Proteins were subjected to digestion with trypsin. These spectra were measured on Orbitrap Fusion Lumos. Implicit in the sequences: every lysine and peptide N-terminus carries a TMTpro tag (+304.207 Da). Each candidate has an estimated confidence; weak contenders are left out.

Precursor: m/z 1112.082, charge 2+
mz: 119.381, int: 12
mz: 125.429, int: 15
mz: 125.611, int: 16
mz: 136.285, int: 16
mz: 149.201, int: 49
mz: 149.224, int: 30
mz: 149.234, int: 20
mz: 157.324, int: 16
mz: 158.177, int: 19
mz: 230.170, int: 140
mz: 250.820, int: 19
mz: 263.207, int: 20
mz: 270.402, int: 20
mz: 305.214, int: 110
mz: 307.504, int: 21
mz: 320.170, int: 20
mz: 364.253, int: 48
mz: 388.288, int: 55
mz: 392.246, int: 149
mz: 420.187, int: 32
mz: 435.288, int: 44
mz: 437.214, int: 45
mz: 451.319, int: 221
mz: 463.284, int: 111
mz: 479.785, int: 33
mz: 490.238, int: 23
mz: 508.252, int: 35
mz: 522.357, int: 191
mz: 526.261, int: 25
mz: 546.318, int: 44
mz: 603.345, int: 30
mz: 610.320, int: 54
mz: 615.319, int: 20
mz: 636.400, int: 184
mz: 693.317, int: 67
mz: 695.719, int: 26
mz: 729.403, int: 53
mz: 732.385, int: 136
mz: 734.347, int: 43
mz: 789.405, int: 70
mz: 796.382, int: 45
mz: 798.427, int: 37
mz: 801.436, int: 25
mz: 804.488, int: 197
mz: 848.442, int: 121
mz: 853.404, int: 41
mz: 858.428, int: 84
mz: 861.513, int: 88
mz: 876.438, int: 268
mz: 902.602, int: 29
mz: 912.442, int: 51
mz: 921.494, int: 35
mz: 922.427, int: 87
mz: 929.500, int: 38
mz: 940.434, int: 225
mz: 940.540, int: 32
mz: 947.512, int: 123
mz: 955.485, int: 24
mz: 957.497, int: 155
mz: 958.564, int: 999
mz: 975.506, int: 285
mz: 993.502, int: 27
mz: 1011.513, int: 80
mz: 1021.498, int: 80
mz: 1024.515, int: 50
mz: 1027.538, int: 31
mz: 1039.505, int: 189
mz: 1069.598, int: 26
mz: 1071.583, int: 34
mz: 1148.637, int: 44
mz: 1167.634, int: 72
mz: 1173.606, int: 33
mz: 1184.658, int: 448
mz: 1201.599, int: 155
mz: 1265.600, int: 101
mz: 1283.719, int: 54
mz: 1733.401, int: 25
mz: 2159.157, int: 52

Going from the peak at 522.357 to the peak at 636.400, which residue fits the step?
The spacing of 114.043 matches asparagine (N), whose residue mass is 114.043.

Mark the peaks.
y1: 451.319
y2: 522.357
y3: 636.400
y5: 804.488
y6: 861.513
y7: 958.564
y9: 1184.658
y10: 1283.719
b1: 392.246
b2: 463.284
b3: 610.320
b5: 796.382
b6: 853.404
b7: 940.434
b8: 1039.505
b10: 1265.600
y8-H2O: 1069.598
y9-NH3: 1167.634
y14-H2O(2+): 798.427
b3-CH4SO: 546.318
b4-CH4SO: 603.345
b5-CH4SO: 732.385
b6-CH4SO: 789.405
b7-CH4SO: 876.438
b7-H2O: 922.427
b8-CH4SO: 975.506
b8-H2O: 1021.498
b10-CH4SO: 1201.599
a1: 364.253
a2: 435.288
a7: 912.442
a8: 1011.513
internal PGPAN: 437.214
internal PGPANA: 508.252
cleaved tag: 305.214

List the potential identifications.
{"SAM(+15.99)GEGSVPEPGPANAK": "firm, 99%"}

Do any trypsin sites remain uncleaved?
Zero missed sites.

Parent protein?
Amyloid beta precursor protein binding family B member 1 (Apbb1, Q9QXJ1), residues 52 to 68.

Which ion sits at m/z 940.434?
The peak at m/z 940.434 belongs to b7, i.e. the first 7 residues (SAMGEGS), charge 1+.